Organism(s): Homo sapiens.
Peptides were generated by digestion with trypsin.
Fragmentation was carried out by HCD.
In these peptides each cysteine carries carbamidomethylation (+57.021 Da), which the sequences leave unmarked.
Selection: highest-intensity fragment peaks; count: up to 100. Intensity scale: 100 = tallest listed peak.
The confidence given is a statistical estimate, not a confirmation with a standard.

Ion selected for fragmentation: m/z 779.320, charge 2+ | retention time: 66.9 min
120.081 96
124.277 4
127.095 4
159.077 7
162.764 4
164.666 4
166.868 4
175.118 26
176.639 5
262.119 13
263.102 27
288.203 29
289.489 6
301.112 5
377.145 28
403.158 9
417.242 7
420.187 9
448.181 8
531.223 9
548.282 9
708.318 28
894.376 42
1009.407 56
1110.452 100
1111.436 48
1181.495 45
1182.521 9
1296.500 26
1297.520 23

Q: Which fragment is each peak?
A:
ion	m/z
y1	175.118
y2	288.203
y3	417.242
y4	548.282
y5	708.318
y7	894.376
y8	1009.407
y9	1110.452
y10	1181.495
y11	1296.500
b3	262.119
b4	377.145
b5	448.181
b6-H2O	531.223
a5	420.187
int. FD	263.102
immonium F	120.081

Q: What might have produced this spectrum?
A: GGFDATDDACMELR
Assignment confidence: 99%